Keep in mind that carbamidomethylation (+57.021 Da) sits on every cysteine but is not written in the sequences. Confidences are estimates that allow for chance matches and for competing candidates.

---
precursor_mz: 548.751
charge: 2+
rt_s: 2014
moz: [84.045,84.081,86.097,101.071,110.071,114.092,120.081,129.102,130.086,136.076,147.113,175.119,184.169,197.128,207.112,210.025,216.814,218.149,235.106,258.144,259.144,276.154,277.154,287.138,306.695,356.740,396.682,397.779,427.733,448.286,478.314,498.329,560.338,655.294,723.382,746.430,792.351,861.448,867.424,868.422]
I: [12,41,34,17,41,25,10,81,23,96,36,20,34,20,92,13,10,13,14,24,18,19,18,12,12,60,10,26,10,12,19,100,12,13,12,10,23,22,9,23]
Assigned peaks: 84.045 immonium E-H2O; 84.081 immonium K-NH3; 110.071 immonium H; 114.092 a1+; 129.102 y1-H2O+; 130.086 y1-NH3+; 136.076 immonium Y; 147.113 y1+; 258.144 y2-H2O+; 276.154 y2+; 277.154 a2+; 287.138 b2-H2O+; 396.682 y6++; 655.294 y5+; 792.351 y6+
Top candidate: (+42.01)-VYHTYDEK
Assignment confidence: fairly confident, 85%
Alternatives: anything else, doubtful, 15%
Elemental formula: C50H69N11O17
Monoisotopic mass: 1095.4873 Da
Matched intensity: 43%
Measured neutral mass: 1095.487 Da
Order not fixed by the main ion series: V1-Y2, T4-D6

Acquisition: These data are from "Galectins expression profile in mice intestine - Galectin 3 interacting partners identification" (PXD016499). Organism of origin: Mus musculus. Sample conditions: strain: C57BL/6; material: jejunum enterocytes. The digestion used trypsin. Fragmentation technique: HCD.